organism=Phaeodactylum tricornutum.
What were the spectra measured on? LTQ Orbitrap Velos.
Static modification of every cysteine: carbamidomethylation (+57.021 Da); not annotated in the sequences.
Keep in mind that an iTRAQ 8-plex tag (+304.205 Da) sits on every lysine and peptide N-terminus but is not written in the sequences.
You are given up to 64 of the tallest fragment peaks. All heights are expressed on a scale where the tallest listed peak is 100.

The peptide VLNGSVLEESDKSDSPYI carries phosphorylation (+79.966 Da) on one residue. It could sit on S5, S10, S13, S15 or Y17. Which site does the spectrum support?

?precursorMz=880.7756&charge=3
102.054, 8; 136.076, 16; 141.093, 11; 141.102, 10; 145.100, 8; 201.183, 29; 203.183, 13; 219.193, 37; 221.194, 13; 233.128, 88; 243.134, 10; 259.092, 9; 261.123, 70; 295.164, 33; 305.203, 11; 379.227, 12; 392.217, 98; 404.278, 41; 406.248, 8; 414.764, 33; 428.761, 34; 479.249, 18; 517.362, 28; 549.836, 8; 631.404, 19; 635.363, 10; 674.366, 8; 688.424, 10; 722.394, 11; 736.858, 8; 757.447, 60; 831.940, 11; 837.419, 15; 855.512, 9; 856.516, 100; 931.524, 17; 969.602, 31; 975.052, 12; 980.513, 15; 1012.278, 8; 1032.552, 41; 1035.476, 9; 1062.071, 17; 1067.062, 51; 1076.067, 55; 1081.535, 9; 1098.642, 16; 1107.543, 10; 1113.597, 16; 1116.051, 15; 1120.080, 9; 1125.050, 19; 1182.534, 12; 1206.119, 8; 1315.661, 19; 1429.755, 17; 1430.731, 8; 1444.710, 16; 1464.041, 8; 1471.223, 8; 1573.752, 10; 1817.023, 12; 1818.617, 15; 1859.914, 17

The assignment to S5 agrees with y9 at 1315.661, y10 at 1444.710 and y11 at 1573.752, while the assignment to S10 does not. S5, not S13, is consistent with b12++ at 980.513, y7 at 1113.597 and y10 at 1444.710. ion(s): y4 at 479.249, y7 at 1113.597 and y10 at 1444.710 | fits: S5 | does not fit: S15. The modified residue is S5: VLNGS[+79.9663]VLEESDKSDSPYI.

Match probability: 0.99
Interpreted peaks:
102.054,imm E
136.076,imm Y
233.128,internal PY-CO
243.134,internal LE
259.092,internal EE
261.123,internal PY
295.164,y2
392.217,y3
404.278,b1
479.249,y4
517.362,b2
631.404,b3
635.363,internal SDK
688.424,b4
722.394,internal SDKS
757.447,b5-H3PO4
837.419,b5-H2O
856.516,b6-H3PO4
931.524,b12-H3PO4++
969.602,b7-H3PO4
975.052,b13-H3PO4++
980.513,b12++
1032.552,b14-H3PO4++
1076.067,b15-H3PO4++
1081.535,b14++
1098.642,b8-H3PO4
1113.597,y7
1116.051,b15-H2O++
1125.050,b15++
1206.119,b17-H3PO4++
1315.661,y9
1429.755,b11-H3PO4
1444.710,y10
1573.752,y11